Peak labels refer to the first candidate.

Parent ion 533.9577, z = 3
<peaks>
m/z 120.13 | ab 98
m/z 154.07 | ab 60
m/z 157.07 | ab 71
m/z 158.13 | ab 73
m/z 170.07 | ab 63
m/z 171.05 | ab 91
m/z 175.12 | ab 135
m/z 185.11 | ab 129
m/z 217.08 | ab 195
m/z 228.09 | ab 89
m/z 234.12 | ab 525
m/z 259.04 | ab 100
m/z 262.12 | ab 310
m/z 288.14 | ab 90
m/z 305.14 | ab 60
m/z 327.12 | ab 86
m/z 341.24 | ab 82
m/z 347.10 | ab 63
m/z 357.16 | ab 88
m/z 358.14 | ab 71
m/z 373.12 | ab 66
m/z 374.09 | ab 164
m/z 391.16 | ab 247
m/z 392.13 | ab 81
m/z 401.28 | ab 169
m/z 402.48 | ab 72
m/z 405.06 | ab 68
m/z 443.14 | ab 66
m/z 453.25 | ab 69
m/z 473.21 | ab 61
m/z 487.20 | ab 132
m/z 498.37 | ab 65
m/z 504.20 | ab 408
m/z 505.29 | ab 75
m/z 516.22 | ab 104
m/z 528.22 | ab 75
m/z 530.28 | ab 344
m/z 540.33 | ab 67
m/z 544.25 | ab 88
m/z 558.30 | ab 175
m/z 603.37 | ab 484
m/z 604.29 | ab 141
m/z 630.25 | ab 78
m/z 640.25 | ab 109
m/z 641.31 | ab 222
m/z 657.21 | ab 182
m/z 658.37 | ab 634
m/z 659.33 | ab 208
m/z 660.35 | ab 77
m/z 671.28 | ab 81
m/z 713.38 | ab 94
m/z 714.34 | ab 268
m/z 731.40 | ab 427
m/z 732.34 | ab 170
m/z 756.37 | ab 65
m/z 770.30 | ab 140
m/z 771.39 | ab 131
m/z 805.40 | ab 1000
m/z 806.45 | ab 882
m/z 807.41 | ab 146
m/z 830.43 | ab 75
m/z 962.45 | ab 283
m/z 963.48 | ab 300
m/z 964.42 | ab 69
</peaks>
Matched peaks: 175.12 y1 +R; 262.12 y2 +S; 391.16 y3 +E; 504.20 y4 +L; 603.37 y5 +V; 731.40 y6 +Q; 830.43 y7 +V; 171.05 b2 +VA; 528.22 b5 +IDE; 657.21 b6 +E; 770.30 b7 +L; 157.07 y1-H2O; 158.13 y1-NH3; 373.12 y3-H2O; 487.20 y4-NH3; 714.34 y6-NH3; 713.38 b13(2+) or y6-H2O; 392.13 y3 M+1; 505.29 y4 M+1; 604.29 y5 M+1; 732.34 y6 M+1
Rank 1: VAIDEELVQVLESR
Est. probability: 99%
Could also be: -
PTMs: none; Molecular formula: C69H118N18O25; Calculated monoisotopic mass: 1598.8516 Da; Explained intensity: 33%; Bond coverage: 10 of 13; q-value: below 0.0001; Species: Trichodesmium erythraeum; Residues the ladder does not order: V1-A2, I3-E5

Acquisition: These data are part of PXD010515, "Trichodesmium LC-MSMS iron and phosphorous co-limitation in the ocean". Sample organism: Trichodesmium erythraeum IMS101. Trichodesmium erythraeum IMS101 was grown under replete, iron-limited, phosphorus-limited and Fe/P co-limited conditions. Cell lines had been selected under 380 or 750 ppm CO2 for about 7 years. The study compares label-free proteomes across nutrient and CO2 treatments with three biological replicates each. Sample details: strain: IMS101. The sample was digested using trypsin. Instrument: Orbitrap Fusion. Fragments were measured at unit resolution, so match them within 0.5 m/z.